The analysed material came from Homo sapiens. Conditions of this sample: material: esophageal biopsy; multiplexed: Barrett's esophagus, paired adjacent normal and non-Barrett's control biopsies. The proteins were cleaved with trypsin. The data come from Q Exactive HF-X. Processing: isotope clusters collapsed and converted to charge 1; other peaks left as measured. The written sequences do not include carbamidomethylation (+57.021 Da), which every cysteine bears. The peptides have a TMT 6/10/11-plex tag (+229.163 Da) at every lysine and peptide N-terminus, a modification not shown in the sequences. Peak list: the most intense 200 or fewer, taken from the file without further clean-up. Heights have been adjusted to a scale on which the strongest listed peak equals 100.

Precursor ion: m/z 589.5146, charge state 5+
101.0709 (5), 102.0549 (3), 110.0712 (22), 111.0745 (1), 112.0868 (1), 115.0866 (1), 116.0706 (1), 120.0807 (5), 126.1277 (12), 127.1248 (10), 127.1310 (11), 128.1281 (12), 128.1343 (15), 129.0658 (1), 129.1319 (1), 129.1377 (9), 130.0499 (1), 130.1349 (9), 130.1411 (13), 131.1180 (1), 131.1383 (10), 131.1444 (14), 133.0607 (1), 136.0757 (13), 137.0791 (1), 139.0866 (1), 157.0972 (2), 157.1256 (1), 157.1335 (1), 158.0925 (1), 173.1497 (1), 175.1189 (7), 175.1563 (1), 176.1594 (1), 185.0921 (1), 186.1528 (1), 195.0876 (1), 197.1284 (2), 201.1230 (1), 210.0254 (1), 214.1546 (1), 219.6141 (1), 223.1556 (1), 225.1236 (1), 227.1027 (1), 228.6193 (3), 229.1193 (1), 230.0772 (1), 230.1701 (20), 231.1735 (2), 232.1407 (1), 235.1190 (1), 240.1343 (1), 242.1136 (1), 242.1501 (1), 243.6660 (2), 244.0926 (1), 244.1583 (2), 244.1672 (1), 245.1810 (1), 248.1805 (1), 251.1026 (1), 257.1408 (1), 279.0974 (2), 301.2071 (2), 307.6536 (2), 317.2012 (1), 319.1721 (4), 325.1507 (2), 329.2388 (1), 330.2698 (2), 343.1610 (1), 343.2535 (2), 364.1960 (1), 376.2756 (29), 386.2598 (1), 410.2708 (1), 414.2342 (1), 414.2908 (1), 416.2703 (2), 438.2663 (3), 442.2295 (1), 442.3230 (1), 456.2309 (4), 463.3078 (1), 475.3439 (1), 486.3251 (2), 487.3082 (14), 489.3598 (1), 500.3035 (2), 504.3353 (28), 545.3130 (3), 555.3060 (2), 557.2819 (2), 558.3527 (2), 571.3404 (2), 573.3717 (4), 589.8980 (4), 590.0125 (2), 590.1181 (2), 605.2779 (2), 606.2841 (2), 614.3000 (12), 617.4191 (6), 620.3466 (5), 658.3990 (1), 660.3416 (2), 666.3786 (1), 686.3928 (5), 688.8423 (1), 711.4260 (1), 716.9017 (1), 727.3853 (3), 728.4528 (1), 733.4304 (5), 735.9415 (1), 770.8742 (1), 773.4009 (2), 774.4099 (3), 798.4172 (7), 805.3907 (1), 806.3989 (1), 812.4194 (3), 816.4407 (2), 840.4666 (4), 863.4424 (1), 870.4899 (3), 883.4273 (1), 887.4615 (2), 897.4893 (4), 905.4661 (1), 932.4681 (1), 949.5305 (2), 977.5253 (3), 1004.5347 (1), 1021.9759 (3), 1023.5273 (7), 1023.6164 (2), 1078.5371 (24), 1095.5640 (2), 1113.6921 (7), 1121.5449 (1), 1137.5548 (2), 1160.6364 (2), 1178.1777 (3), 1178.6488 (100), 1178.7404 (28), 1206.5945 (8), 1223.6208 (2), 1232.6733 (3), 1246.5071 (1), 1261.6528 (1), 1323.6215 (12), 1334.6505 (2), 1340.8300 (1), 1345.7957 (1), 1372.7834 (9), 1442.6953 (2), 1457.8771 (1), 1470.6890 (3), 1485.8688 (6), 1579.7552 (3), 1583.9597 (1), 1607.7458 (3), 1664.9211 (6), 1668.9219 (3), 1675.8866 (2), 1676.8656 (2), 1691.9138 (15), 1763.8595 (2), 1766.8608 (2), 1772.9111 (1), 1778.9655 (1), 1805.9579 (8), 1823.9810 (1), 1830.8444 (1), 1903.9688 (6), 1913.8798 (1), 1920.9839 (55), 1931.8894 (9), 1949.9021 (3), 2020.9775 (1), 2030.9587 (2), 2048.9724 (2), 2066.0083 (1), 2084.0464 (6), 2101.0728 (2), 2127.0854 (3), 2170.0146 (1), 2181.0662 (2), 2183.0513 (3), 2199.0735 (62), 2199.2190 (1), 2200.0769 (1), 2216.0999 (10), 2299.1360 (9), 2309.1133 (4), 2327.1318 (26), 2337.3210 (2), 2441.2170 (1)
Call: SVEDRFDQQKNDYDQLQK, probability 0.99
Calculated monoisotopic mass: 2942.5342 Da; Explained intensity: 51%; Protein's organism: Homo sapiens; Order not shown by the fragments: F6-D7
Fragment annotation: y1 = 376.2756; y2 = 504.3353; y3 = 617.4191; b1 = 317.2012; b2 = 416.2703; b3 = 545.3130; b4 = 660.3416; b5 = 816.4407; b7 = 1078.5371; b8 = 1206.5945; b9 = 1334.6505; b10 = 1691.9138; b11 = 1805.9579; b12 = 1920.9839; b13 = 2084.0464; b14 = 2199.0735; b15 = 2327.1318; y2-H2O = 486.3251; y2-NH3 = 487.3082; y2-NH3(2+) = 244.1583; y4-NH3 = 728.4528; b12-NH3 = 1903.9688; b14-H2O = 2181.0662; b15-H2O = 2309.1133; a15 = 2299.1360; internal-VE-CO = 201.1230; internal-QL-CO = 214.1546; internal-VE = 229.1193; internal-ND = 230.0772; internal-QL = 242.1501; internal-DQ = 244.0926; internal-DY-CO = 251.1026; internal-DY = 279.0974; immonium Q = 101.0709; immonium E = 102.0549; immonium R-NH3 = 112.0868; immonium F = 120.0807; immonium Y = 136.0757; cleaved tag = 230.1701; reporter = 126.1277; reporter = 127.1248; reporter = 127.1310; reporter = 128.1281; reporter = 128.1343; reporter = 129.1319; reporter = 129.1377; reporter = 130.1349; reporter = 130.1411; reporter = 131.1383; reporter = 131.1444; immonium Y M+1 = 137.0791; cleaved tag M+1 = 231.1735; b14 M+1 = 2200.0769